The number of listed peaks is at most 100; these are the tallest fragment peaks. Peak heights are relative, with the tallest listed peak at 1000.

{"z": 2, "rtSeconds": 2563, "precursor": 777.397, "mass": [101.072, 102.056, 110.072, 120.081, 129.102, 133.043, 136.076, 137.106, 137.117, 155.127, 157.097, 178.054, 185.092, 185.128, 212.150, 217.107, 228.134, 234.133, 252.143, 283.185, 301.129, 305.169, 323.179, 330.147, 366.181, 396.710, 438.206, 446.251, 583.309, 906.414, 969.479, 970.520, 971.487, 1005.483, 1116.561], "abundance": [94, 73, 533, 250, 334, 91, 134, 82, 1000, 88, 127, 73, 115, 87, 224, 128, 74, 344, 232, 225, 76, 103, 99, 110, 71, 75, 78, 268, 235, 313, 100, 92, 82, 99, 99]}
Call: DK(+8.01)ADFC(+57.02)IIHYAGK(+8.01) (almost certain)
Calculated mass: 1552.7679 Da | Explained intensity: 67% | Bonds covered: 8 of 12 | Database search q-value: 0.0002 | Precursor neutral mass: 1552.779 Da
Fragment ions: 155.127 [y(1)] | 212.150 [y(2)] | 283.185 [y(3)] | 446.251 [y(4)] | 583.309 [y(5)] | 1116.561 [y(9)] | 252.143 [b(2)] | 323.179 [b(3)] | 438.206 [b(4)] | 971.487 [b(8)] | 137.117 [y(1)-H2O] | 234.133 [b(2)-H2O] | 305.169 [b(3)-H2O] | 301.129 [internal HY] | 110.072 [immonium H] | 120.081 [immonium F] | 133.043 [immonium C(cam)] | 136.076 [immonium Y]

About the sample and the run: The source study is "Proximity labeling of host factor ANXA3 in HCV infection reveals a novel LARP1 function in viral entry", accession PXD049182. SILAC-labeled Huh7.5 cells, biotin labeling, streptavidin pull-down of mixed light/heavy lysates, SDS-PAGE and in-gel trypsin digestion; nanoAcquity C18 60 min gradient, Q Exactive DDA top15 HCD. Experimental condition: organism: Homo sapiens; hepatitis C virus; strain: Huh7.5; material: cell lysate streptavidin pull-down; extract: biotinylated proteins, streptavidin enrichment, in-gel trypsin digest. Enzyme: trypsin. Mass spectrometer: Q Exactive. Fragmentation method: HCD.